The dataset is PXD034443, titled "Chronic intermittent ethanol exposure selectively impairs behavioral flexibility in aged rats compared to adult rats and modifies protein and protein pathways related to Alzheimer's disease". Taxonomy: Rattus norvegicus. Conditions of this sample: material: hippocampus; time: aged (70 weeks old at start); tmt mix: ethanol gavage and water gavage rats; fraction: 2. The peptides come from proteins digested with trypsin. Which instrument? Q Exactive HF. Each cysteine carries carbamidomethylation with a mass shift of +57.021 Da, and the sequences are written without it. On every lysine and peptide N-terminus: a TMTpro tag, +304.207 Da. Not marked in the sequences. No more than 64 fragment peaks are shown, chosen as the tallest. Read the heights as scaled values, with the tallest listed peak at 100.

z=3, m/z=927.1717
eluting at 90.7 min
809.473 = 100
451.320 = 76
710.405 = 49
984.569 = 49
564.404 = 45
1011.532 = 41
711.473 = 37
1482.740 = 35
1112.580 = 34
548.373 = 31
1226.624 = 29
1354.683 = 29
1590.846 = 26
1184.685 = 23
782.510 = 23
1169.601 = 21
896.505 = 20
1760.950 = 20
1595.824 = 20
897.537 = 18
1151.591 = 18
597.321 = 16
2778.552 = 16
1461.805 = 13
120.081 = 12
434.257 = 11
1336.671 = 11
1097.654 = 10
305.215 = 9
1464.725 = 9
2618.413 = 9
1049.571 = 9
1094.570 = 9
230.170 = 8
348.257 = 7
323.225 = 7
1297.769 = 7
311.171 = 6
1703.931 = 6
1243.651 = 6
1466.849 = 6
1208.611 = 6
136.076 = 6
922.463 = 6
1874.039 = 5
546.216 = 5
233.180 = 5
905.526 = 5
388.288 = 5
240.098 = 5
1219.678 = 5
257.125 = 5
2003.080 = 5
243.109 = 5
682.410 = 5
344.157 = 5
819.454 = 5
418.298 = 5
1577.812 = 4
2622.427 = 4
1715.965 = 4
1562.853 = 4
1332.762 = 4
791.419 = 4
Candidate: EYLVSDTGGQQLSISDAFIK (99%)
Chemical formula: C112[13C]14H201N25[15N]4O40
Error: -0.1 ppm
Backbone bonds with an ion: 19 of 19
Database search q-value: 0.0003
From protein: 1-phosphatidylinositol 3-phosphate 5-kinase (Pikfyve, A0A8I5YBG1)
Location: 578-597
Organism: Rattus norvegicus
Neutral mass: 2778.493 Da
Order not shown by the fragments: none
Peak identities:
m/z 809.473: b4
m/z 451.320: y1
m/z 710.405: b3
m/z 984.569: y6
m/z 564.404: y2
m/z 1011.532: b6
m/z 711.473: y3
m/z 1482.740: b11
m/z 1112.580: b7
m/z 1226.624: b9
m/z 1354.683: b10
m/z 1184.685: y8
m/z 782.510: y4
m/z 1169.601: b8
m/z 896.505: b5
m/z 1595.824: b12
m/z 897.537: y5
m/z 1151.591: b8-H2O
m/z 597.321: b2
m/z 120.081: F immonium
m/z 434.257: b1
m/z 1336.671: b10-H2O
m/z 1097.654: y7
m/z 305.215: tag ion
m/z 1464.725: b11-H2O
m/z 1094.570: b7-H2O
m/z 1297.769: y9
m/z 1208.611: b9-H2O
m/z 136.076: Y immonium
m/z 257.125: int QQ
m/z 243.109: int GGQ
m/z 682.410: a3
m/z 344.157: int TGGQ
m/z 1577.812: b12-H2O